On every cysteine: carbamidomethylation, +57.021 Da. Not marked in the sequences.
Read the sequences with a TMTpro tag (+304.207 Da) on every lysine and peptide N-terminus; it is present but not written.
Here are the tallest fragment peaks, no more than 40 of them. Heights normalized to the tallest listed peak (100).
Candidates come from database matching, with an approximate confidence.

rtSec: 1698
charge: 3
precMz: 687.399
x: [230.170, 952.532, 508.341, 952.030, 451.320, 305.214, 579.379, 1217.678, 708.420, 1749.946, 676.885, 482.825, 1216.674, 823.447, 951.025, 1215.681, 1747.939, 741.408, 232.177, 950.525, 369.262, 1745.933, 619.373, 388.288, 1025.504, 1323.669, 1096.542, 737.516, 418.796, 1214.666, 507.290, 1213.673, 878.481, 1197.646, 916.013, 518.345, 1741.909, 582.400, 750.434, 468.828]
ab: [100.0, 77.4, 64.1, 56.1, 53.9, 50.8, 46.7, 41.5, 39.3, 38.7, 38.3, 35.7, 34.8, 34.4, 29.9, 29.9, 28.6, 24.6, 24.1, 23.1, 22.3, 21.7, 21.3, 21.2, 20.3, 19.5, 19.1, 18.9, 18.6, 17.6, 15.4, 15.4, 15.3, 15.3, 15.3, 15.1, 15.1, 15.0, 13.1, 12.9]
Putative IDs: {"KVQASDDEAGK": "99%"}
Chemical formula: C70[13C]21H153N17[15N]6O29
Backbone bonds with an ion: 9 of 10
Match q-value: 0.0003
Neutral mass: 2059.175 Da
Labelled peaks: tag ion 305.214 | b1^2 369.262 | b2^2 418.796 | y1 451.320 | b3^2 482.825 | y2 508.341 | b4^2 518.345 | y3 579.379 | b6^2 619.373 | b7^2 676.885 | y4 708.420 | b1 737.516 | b8^2 741.408 | y5 823.447 | y7 1025.504 | y8 1096.542 | y10 1323.669

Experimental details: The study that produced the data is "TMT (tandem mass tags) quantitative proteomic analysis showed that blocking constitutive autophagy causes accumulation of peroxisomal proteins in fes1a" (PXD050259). Sample: Arabidopsis thaliana. Sample details: material: seedlings; medium: MS solid medium. Proteins were subjected to digestion with trypsin. Acquired on Q Exactive HF with HCD.